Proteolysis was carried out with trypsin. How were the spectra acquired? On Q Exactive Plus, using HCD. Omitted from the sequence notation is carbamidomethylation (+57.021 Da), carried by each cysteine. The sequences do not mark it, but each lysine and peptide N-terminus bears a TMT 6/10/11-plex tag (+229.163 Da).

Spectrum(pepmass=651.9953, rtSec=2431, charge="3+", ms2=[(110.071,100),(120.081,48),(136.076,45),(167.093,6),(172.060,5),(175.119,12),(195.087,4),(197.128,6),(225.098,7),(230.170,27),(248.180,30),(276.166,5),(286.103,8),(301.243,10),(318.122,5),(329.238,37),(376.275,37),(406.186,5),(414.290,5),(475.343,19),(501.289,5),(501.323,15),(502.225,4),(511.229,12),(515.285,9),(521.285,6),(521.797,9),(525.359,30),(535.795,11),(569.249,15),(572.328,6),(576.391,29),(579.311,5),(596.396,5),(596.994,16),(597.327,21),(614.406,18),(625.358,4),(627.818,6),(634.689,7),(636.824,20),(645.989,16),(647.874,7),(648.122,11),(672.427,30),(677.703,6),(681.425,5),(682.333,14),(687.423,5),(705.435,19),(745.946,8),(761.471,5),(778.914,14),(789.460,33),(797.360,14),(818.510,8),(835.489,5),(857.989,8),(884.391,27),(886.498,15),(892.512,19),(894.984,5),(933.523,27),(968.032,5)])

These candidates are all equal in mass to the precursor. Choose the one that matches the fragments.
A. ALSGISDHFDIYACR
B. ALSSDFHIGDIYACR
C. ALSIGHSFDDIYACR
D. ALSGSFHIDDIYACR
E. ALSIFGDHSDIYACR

Option E, ALSIFGDHSDIYACR.

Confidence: 99%
Fragment matches: immonium H (110.071); immonium F (120.081); immonium Y (136.076); y1 (175.119); int(HS) (225.098); cleaved tag (230.170); y2-NH3 (318.122); y3 (406.186); b2 (414.290); b3 (501.323); y8-H2O++ (502.225); y8++ (511.229); b8++ (535.795); y4 (569.249); b9++ (579.311); b4-H2O (596.396); b4 (614.406); b10-H2O++ (627.818); b10++ (636.824); parent-H2O+++ (645.989); y5 (682.333); b5 (761.471); y6 (797.360); y7 (884.391); b7 (933.523)